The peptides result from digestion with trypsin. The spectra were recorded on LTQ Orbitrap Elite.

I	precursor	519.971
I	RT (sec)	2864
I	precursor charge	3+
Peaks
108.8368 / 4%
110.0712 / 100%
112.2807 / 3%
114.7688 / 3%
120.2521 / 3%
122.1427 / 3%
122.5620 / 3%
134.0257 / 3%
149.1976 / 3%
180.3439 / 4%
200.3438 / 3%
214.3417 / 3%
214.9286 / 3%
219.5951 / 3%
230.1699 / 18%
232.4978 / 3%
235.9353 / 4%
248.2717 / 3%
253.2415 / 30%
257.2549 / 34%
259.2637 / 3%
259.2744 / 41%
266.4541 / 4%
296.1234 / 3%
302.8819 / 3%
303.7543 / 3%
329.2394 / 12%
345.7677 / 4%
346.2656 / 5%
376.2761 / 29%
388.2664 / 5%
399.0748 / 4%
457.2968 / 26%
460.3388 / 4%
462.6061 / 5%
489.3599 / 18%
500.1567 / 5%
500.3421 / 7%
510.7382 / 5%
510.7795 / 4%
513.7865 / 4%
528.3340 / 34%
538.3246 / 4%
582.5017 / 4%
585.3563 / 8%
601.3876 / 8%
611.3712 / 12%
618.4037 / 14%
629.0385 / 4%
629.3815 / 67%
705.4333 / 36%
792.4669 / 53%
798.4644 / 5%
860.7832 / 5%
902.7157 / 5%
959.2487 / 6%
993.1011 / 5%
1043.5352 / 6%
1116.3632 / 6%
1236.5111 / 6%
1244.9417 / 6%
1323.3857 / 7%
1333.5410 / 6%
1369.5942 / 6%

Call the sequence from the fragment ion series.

The neutral mass is 1556.891 Da for the 3+ precursor at m/z 519.971.

y ladder, starting at 19.018 for water plus a proton, read from the C-terminus:
y1 376.2761: +357.2583 = K(+229.16)
y2 489.3599: +113.0838 = L/I
y3 618.4037: +129.0438 = E
y4 705.4333: +87.0296 = S
y5 792.4669: +87.0336 = S
Delta (MH+ - last y): 765.43 = residues not identified by this step

b fragments, read from the N-terminus, starting with one proton (1.007):
b1 329.2394: +328.2321 = V with the terminal +229.16
b2 457.2968: +128.0574 = Q
b3 528.3340: +71.0372 = A
b4 629.3815: +101.0475 = T

Joining the ladders at b 629.3815 and y 792.4669: 137.06 = H

The assignment is (tmt)-VQATHSSEIK(tmt), and calculation gives its mass as 1556.893 Da. Caveat: nothing in these steps tells L from I.

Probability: 0.99
Assignments:
  110.07 imm(H)
  629.38 b4+
  792.47 y5+
  705.43 y4+
  528.33 b3+
  376.28 y1+
  457.30 b2+
  489.36 y2+
  230.17 cleaved tag
  618.40 y3+
  611.37 b4-H2O+
  329.24 b1+
  601.39 a4+
  500.34 a3+